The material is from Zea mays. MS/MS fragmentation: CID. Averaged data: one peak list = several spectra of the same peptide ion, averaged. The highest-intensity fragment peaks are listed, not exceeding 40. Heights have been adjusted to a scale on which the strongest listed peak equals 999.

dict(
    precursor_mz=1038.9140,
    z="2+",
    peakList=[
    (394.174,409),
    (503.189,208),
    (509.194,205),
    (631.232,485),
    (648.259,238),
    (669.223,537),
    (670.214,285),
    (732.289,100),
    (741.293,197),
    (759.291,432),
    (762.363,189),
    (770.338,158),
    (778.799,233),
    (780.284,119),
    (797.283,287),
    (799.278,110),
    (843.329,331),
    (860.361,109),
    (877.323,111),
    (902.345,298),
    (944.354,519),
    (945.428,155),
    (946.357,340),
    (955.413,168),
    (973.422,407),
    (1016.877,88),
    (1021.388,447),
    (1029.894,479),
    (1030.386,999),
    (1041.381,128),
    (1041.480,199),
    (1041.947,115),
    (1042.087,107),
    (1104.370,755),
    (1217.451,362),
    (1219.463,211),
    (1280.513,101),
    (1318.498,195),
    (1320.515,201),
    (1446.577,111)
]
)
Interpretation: WSNDQQTLC(+57.02)FQC(+57.02)DSC(+57.02)K
Confidence: high
Lower-ranked matches: -
PTMs: carbamidomethylation on C9, carbamidomethylation on C12 and carbamidomethylation on C15; Elemental formula: C84H125N25O31S3; Monoisotopic mass: 2075.8135 Da; Bond coverage: 11 of 15
What each peak is: [(394.174, "y3"), (503.189, "b4"), (509.194, "y4"), (631.232, "b5"), (669.223, "y5"), (741.293, "b6-H2O"), (759.291, "b6"), (778.799, "y12-H2O²⁺"), (797.283, "y6"), (843.329, "b7-NH3"), (860.361, "b7"), (902.345, "y14²⁺"), (944.354, "y7"), (945.428, "a8"), (955.413, "b8-H2O"), (973.422, "b8"), (1029.894, "parent-H2O²⁺"), (1030.386, "parent-NH3²⁺"), (1104.370, "y8"), (1217.451, "y9"), (1280.513, "b10"), (1318.498, "y10"), (1446.577, "y11")]